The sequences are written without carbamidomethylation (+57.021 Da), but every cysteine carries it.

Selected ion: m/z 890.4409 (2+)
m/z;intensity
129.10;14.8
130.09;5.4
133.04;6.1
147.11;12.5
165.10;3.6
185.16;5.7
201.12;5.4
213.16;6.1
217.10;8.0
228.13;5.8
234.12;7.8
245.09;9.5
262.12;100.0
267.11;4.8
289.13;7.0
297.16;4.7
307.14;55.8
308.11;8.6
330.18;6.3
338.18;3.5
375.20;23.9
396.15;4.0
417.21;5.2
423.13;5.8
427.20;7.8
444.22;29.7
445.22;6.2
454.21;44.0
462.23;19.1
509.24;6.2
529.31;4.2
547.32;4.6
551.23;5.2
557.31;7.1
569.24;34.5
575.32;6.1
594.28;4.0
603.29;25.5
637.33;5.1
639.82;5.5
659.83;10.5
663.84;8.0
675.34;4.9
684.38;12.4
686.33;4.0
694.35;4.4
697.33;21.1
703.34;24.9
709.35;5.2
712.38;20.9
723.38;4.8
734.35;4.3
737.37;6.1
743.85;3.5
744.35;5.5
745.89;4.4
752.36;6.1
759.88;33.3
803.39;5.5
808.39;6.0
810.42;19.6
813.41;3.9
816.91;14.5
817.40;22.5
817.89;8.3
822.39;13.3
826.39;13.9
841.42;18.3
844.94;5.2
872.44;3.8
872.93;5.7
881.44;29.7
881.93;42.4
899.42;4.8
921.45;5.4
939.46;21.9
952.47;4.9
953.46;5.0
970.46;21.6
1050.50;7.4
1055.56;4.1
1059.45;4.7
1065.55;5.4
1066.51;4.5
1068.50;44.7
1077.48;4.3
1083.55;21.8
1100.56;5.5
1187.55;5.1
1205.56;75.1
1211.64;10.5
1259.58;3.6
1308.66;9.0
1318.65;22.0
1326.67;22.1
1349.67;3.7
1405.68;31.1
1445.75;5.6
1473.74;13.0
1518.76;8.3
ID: FNLSLHEELKDFCK
Confidence in the match: 99%
Mods: only the fixed ones; Monoisotopic mass: 1778.8662 Da; Cleavages seen: 13 of 13; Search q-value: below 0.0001; Protein: PAS domain-containing protein (GPY51_04735, A0A6L9JJW5); Stretches of unproven order: none
Fragment annotation: 147.11 is y1; 307.14 is y2; 454.21 is y3; 569.24 is y4; 697.33 is y5; 810.42 is y6; 939.46 is y7; 1068.50 is y8; 1205.56 is y9; 603.29 is y9²⁺; 1318.65 is y10; 659.83 is y10²⁺; 1405.68 is y11; 703.34 is y11²⁺; 1518.76 is y12; 759.88 is y12²⁺; 816.91 is y13²⁺; 262.12 is b2; 375.20 is b3; 462.23 is b4; 575.32 is b5; 712.38 is b6; 841.42 is b7; 970.46 is b8; 1083.55 is b9; 1211.64 is b10; 1326.67 is b11; 663.84 is b11²⁺; 1473.74 is b12; 737.37 is b12²⁺; 129.10 is y1-H2O; 130.09 is y1-NH3; 289.13 is y2-H2O; 551.23 is y4-H2O; 921.45 is y7-H2O; 1050.50 is y8-H2O; 1187.55 is y9-H2O; 594.28 is y9-H2O²⁺; 245.09 is b2-NH3; 444.22 is b4-H2O; 557.31 is b5-H2O; 1308.66 is b11-H2O; 234.12 is a2; 547.32 is a5; 684.38 is a6; 1055.56 is a9; 1445.75 is a12; 881.44 is parent-H2O²⁺; 881.93 is parent-NH3²⁺; 201.12 is int LS; 228.13 is int NL; 267.11 is int HE; 308.11 is int FC; 338.18 is int SLH; 396.15 is int HEE; 423.13 is int DFC; 509.24 is int LHEE; 133.04 is imm(C(cam)); 817.40 is y13²⁺ 13C; 817.89 is y13²⁺ 13C2

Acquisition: This one is from Photorhabdus laumondii. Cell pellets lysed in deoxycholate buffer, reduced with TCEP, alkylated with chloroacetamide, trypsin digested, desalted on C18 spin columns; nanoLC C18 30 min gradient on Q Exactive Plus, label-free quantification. Digested with trypsin.